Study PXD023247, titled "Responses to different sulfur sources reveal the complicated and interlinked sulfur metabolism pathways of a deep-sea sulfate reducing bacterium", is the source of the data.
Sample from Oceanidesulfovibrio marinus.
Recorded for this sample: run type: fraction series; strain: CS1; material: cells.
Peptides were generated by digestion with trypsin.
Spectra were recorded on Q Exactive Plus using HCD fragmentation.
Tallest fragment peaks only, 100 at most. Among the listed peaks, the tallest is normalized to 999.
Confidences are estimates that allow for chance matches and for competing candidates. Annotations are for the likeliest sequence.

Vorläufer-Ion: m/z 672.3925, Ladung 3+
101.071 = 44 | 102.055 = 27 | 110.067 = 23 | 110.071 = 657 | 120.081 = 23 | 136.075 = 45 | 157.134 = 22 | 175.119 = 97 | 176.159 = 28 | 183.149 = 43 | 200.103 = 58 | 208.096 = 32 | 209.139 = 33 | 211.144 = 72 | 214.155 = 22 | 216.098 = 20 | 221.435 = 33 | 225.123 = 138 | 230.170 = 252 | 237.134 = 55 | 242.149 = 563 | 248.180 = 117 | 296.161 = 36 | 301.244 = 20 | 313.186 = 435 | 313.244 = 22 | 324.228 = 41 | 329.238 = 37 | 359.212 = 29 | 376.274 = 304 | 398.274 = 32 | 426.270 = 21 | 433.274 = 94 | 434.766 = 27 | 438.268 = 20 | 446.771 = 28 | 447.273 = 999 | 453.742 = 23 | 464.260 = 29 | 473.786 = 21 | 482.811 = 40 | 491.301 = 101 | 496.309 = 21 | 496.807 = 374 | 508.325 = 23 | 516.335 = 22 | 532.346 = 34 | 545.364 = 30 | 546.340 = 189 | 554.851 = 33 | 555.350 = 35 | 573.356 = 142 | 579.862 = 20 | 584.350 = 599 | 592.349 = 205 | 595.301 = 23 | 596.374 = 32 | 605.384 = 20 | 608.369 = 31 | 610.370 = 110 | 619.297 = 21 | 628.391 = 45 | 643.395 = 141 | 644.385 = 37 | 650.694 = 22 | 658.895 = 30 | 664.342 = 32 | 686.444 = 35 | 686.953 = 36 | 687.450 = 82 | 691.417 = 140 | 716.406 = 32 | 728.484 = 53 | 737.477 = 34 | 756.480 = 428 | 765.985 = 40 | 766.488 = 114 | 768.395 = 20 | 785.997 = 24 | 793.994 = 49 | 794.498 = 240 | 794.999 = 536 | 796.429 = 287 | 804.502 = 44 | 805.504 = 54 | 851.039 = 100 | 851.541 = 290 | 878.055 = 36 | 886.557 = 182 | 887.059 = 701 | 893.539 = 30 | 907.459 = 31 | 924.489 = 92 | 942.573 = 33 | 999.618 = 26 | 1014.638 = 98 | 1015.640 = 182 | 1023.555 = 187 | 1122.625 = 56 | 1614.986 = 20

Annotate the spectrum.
{"175.119": "y(1)", "584.350": "y(6)", "796.429": "y(8)", "924.489": "y(9)", "1023.555": "y(10)", "1122.625": "y(11)", "643.395": "b(5)", "756.480": "b(6)", "893.539": "b(7)", "447.273": "b(7)^2", "496.807": "b(8)^2", "546.340": "b(9)^2", "610.370": "b(10)^2", "658.895": "b(11)^2", "716.406": "b(12)^2", "907.459": "y(9)-17", "453.742": "y(9)-18^2", "438.268": "b(7)-18^2", "728.484": "a(6)", "242.149": "int AAV", "313.186": "int AAVA", "464.260": "int HVVQ", "101.071": "Q immonium", "110.071": "H immonium", "230.170": "cleaved tag"}

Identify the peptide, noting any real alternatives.
- [TMT6plex]-GIVSGIHVVQPDPAAVAR (99%)

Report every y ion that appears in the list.
y1, y6, y8, y9, y10 and y11.

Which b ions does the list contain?
b5, b6, b7, b8, b9, b10, b11 and b12.

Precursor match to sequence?
Calculation gives m/z 672.3915, hence an error of +1.5 ppm.